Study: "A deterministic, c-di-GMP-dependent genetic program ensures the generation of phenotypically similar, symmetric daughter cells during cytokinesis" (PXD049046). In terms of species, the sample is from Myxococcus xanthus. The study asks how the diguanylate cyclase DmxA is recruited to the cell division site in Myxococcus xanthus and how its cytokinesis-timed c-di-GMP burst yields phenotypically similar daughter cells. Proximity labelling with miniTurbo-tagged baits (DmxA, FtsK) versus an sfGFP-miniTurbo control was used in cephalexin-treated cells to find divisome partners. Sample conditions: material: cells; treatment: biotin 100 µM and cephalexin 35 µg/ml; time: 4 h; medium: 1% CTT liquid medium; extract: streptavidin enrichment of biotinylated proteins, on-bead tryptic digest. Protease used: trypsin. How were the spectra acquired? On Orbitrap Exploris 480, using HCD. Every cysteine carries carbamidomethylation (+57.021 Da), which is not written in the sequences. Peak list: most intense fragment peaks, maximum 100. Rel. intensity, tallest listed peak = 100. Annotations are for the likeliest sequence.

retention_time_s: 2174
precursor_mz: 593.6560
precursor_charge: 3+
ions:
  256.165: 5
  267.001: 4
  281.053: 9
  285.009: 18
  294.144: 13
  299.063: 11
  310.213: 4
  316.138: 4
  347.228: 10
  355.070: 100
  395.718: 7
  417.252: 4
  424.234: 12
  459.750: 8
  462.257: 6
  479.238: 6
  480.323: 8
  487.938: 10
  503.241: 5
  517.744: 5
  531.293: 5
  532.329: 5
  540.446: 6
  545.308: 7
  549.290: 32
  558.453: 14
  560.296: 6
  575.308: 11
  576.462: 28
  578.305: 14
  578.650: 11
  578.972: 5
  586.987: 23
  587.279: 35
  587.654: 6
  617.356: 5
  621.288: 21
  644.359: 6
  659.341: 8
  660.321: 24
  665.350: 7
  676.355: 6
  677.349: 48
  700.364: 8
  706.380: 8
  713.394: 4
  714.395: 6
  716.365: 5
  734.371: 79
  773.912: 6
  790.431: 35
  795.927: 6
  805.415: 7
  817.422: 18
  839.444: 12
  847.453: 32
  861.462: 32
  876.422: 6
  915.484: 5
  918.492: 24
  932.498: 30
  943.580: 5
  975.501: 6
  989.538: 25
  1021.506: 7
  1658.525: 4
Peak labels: 347.228: y3; 462.257: y4; 549.290: y5; 677.349: y6; 790.431: y7; 395.718: y7^2+; 861.462: y8; 932.498: y9; 644.359: y12^2+; 621.288: b5; 734.371: b6; 847.453: b7; 424.234: b7^2+; 918.492: b8; 459.750: b8^2+; 989.538: b9; 659.341: y6-H2O; 660.321: y6-NH3; 915.484: y9-NH3; 817.422: y15-NH3^2+; 716.365: b6-H2O; 706.380: a6; 587.654: precursor-H2O^3+; 256.165: int LAA
Peptide: KYEAEILAALQSDLSK
ID confidence: very high
Modifications: none
Elemental formula: C79H131N19O27
Error: -0.0 ppm
Intensity explained: 51%
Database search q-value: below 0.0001
Measured neutral mass: 1777.946 Da